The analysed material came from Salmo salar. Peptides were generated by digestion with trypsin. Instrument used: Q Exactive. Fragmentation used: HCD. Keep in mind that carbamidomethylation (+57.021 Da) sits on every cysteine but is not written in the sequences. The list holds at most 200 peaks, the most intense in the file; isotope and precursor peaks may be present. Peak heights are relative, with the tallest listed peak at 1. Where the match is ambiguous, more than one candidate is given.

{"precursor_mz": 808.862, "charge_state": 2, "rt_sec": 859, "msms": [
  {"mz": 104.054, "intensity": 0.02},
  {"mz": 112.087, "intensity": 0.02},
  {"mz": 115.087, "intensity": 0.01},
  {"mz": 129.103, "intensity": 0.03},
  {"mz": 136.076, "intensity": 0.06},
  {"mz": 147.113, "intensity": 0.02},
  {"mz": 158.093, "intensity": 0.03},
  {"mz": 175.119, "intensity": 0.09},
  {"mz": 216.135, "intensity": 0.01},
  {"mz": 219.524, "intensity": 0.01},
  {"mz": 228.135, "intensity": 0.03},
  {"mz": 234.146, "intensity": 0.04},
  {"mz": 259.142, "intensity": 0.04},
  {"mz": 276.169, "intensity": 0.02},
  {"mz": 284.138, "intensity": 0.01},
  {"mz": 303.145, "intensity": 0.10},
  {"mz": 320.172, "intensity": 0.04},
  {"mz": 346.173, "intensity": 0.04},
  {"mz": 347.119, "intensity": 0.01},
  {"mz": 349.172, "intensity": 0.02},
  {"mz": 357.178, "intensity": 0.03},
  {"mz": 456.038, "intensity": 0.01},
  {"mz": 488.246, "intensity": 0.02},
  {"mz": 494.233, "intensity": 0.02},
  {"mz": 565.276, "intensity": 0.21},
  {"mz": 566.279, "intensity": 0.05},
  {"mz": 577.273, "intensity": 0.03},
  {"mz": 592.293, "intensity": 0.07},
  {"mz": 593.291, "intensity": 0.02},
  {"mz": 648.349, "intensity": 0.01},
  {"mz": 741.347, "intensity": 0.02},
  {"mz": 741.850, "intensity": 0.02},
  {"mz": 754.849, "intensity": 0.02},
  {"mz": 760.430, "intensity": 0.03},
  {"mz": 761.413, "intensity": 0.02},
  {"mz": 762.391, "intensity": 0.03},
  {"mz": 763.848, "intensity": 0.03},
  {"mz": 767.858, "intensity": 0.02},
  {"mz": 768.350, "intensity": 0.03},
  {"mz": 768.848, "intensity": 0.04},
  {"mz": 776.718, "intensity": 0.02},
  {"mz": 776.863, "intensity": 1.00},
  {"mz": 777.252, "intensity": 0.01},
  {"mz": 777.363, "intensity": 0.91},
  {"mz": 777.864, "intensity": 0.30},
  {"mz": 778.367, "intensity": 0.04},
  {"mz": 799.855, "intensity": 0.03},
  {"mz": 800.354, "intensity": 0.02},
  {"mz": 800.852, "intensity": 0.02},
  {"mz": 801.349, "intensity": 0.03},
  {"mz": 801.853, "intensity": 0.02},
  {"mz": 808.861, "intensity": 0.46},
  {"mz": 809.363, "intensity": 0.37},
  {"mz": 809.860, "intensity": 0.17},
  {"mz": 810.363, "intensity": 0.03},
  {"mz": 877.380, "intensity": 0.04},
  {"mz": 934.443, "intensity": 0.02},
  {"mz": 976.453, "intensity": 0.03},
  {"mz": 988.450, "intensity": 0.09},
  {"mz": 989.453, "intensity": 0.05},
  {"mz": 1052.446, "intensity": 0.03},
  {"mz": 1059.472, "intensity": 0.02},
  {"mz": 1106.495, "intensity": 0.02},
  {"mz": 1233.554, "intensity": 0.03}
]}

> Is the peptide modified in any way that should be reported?
Yes, the following: oxidation on M7.

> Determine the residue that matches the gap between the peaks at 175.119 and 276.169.
Spacing 101.050 -> threonine (T), residue mass 101.048.

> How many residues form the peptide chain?
A total of 13 residues.

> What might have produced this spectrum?
YRQEVNM[Oxidation]DAMSTR
Confidence: 0.99

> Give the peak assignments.
104.054 imm. M, 112.087 imm. R-NH3, 136.076 imm. Y, 158.093 y1-NH3, 175.119 y1, 259.142 y2-NH3, 276.169 y2, 303.145 b2-NH3, 320.172 b2, 346.173 y3-NH3, 357.178 internal QEV, 565.276 y5, 566.279 y5 13C, 577.273 b4, 776.863 prec-CH4SO 2+, 777.363 prec-CH4SO 2+ 13C, 777.864 prec-CH4SO 2+ 13C2, 778.367 prec-CH4SO 2+ 13C3, 799.855 prec-H2O 2+, 800.354 prec-H2O 2+ 13C, 800.852 prec-H2O 2+ 13C2, 801.349 prec-H2O 2+ 13C3, 808.861 prec 2+, 809.363 prec 2+ 13C, 809.860 prec 2+ 13C2, 810.363 prec 2+ 13C3, 877.380 y8-CH4SO, 976.453 y9-CH4SO, 988.450 b8-CH4SO, 989.453 b8-CH4SO 13C, 1052.446 b8, 1233.554 y11-CH4SO

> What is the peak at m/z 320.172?
m/z 320.172 is assigned as b2, that is, the first 2 residues (YR), charge 1+.

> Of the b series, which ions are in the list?
b2, b4 and b8.

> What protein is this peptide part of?
Complement C3 (LOC106595495, A0A1S3QRL5), residues 886 to 898; it is shared, with other genes numbering 3.

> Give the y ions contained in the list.
y1, y2 and y5.